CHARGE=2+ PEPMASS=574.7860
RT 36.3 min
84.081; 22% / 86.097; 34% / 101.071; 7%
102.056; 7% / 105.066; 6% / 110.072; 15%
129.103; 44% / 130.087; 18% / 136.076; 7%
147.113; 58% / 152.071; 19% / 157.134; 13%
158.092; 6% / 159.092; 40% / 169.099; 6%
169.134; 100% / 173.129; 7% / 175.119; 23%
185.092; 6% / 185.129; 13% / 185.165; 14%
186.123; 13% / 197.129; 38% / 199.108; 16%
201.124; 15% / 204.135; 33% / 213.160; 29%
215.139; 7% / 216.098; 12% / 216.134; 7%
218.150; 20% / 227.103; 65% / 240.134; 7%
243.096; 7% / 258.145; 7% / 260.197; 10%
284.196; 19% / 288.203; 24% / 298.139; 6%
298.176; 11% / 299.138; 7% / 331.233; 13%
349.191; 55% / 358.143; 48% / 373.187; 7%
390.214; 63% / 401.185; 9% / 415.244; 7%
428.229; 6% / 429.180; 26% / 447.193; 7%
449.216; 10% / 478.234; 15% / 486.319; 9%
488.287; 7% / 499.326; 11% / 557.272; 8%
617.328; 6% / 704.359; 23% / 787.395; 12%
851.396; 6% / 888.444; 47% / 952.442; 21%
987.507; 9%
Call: PVTM[Oxidation]SEAEIR (confidence 0.99)
Error: +2.7 ppm
From protein: Serine/threonine-protein phosphatase PP1-alpha (gsp-1, Q27497)
Protein positions: 27-36
Protein's organism: Caenorhabditis elegans
Measured neutral mass: 1147.557 Da
Order taken from the database: P1-V2, A7-E8
Peak annotations: 175.119 is y1; 288.203 is y2; 488.287 is y4; 617.328 is y5; 704.359 is y6; 851.396 is y7; 952.442 is y8; 197.129 is b2; 298.176 is b3; 158.092 is y1-NH3; 787.395 is y7-CH4SO; 888.444 is y8-CH4SO; 987.507 is y9-CH4SO; 169.134 is a2; 86.097 is immonium L/I; 102.056 is immonium E

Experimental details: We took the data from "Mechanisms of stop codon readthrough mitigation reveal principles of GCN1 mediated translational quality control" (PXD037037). The study's record names Caenorhabditis elegans and Homo sapiens. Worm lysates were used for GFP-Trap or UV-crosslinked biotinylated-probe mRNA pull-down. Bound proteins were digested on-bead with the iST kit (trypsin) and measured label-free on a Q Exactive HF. The sample was digested using trypsin. Which instrument and fragmentation? Q Exactive HF and HCD.